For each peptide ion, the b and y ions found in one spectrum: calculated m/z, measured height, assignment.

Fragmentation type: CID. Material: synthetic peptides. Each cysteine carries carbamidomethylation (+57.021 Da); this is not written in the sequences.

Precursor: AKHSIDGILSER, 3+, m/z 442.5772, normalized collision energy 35
175.1190 60 y1
200.1394 20 b2
252.6425 180 y4^2+
269.1608 30 b5^2+
304.1616 60 y2
309.1845 30 y5^2+
326.6743 230 b6^2+
337.1983 30 b3
337.6952 10 y6^2+
355.1850 60 b7^2+
391.1936 919 y3
395.2087 30 y7^2+
411.7271 769 b8^2+
424.2303 230 b4
451.7507 10 y8^2+
468.2691 380 b9^2+
495.2667 10 y9^2+
504.2776 999 y4
511.7851 40 b10^2+
537.3143 70 b5
563.7962 130 y10^2+
576.3064 130 b11^2+
617.3617 40 y5
627.8437 20 y11^2+
652.3413 60 b6
674.3832 190 y6
709.3628 50 b7
789.4101 50 y7
822.4468 120 b8

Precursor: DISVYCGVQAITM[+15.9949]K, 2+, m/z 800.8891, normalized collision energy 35
294.1482 80 y2
316.1503 40 b3
395.1959 909 y3
415.2187 80 b4
508.2799 250 y4
512.2517 30 y9^2+
578.2820 170 b5
579.3171 410 y5
593.7834 200 y10^2+
643.3176 130 y11^2+
686.8336 609 y12^2+
707.3756 430 y6
738.3127 150 b6
743.3756 30 y13^2+
806.4440 20 y7
863.4655 490 y8
894.4026 250 b8
1022.4612 170 b9
1023.4962 809 y9
1093.4983 250 b10
1186.5594 999 y10
1206.5823 879 b11
1285.6279 60 y11
1307.6300 90 b12
1372.6599 80 y12
1454.6654 70 b13

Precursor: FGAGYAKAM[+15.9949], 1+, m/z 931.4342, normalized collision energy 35
365.1853 100 y3
436.2224 90 y4
496.2191 100 b5
567.2562 230 b6
599.2858 20 y5
656.3073 80 y6
695.3511 430 b7
727.3444 90 y7
766.3882 999 b8
784.3658 30 y8

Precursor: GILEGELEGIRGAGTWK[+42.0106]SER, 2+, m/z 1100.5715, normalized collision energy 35
391.1936 30 y3
413.2395 20 b4
561.2991 50 y4
584.3220 10 b11^2+
595.3073 20 y10^2+
599.3035 20 b6
651.8493 20 y11^2+
680.3600 579 y12^2+
712.3876 40 b7
744.8813 40 y13^2+
747.3784 50 y5
801.4233 420 y14^2+
820.4255 10 b16^2+
841.4302 40 b8
848.4261 40 y6
865.9446 30 y15^2+
894.4554 999 y16^2+
898.4517 20 b9
905.4476 150 y7
958.9767 60 y17^2+
976.4847 70 y8
1011.5357 50 b10
1013.5156 20 b19^2+
1015.5187 130 y18^2+
1033.5061 390 y9
1072.0608 30 y19^2+
1167.6368 170 b11
1189.6073 20 y10
1224.6583 40 b12
1295.6954 60 b13
1352.7168 30 b14
1359.7128 90 y12
1453.7645 70 b15
1488.7554 10 y13
1639.8439 70 b16
1809.9493 30 b17
1896.9814 20 b18

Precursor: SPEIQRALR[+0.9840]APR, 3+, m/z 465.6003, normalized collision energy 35
185.0921 154 b2
250.6506 15 y4^2+
272.1717 46 y2
314.1347 154 b3
343.2088 154 y3
356.1928 77 b6^2+
391.7114 108 b7^2+
420.7617 154 y7^2+
427.2187 92 b4
448.2534 184 b8^2+
484.7910 554 y8^2+
500.2939 169 y4
526.7960 46 b9^2+
541.3331 630 y9^2+
555.2773 31 b5
605.8544 999 y10^2+
613.3780 46 y5
654.3807 123 y11^2+
684.4152 15 y6
782.4155 31 b7
895.4996 15 b8